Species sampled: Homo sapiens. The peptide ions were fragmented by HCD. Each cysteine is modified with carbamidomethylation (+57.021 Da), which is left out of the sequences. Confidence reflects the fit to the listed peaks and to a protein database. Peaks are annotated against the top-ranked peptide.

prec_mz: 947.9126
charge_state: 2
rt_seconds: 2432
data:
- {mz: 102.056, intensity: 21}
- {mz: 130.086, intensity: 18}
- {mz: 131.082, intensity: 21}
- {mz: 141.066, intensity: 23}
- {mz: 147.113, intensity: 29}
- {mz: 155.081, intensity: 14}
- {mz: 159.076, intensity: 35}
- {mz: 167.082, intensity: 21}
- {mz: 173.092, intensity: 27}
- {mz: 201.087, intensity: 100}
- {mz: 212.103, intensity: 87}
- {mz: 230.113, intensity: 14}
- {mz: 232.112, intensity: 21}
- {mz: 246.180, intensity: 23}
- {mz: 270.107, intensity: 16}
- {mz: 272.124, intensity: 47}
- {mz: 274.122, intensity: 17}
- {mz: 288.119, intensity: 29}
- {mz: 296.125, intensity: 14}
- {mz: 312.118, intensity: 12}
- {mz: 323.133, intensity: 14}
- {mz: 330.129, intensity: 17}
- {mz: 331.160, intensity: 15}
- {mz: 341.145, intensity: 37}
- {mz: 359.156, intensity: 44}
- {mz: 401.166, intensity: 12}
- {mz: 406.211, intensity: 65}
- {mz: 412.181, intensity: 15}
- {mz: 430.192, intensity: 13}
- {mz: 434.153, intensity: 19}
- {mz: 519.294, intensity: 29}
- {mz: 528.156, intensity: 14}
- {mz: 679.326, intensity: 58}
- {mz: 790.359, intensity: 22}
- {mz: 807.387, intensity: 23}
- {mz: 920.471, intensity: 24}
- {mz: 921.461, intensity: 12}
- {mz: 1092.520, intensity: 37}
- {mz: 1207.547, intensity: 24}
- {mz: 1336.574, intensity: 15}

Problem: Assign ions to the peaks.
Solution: 147.113 [y1], 246.180 [y2], 406.211 [y3], 519.294 [y4], 679.326 [y5], 807.387 [y6], 920.471 [y7], 1092.520 [y9], 1207.547 [y10], 1336.574 [y11], 159.076 [b2], 230.113 [b3], 359.156 [b4], 430.192 [b5], 130.086 [y1-NH3], 790.359 [y6-NH3], 141.066 [b2-H2O], 212.103 [b3-H2O], 341.145 [b4-H2O], 412.181 [b5-H2O], 131.082 [a2], 331.160 [a4], 173.092 [internal AE-CO], 201.087 [internal AE], 270.107 [internal SAE-H2O], 272.124 [internal AEA], 274.122 [internal CL], 288.119 [internal SAE], 312.118 [internal EAE-H2O], 330.129 [internal EAE], 401.166 [internal AEAE], 434.153 [internal CLC], 102.056 [imm. E]

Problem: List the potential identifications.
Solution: ASAEAEEDGDLQCLCVK
Posterior probability: 99%

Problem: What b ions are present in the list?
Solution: b2, b3, b4 and b5.

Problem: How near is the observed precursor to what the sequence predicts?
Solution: The calculated m/z equals 947.9115; accordingly, the error equals +1.2 ppm.

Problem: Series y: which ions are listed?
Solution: y1, y2, y3, y4, y5, y6, y7, y9, y10 and y11.

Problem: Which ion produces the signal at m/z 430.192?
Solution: Peak at m/z 430.192, assigned b5: the first 5 residues (ASAEA), charge 1+.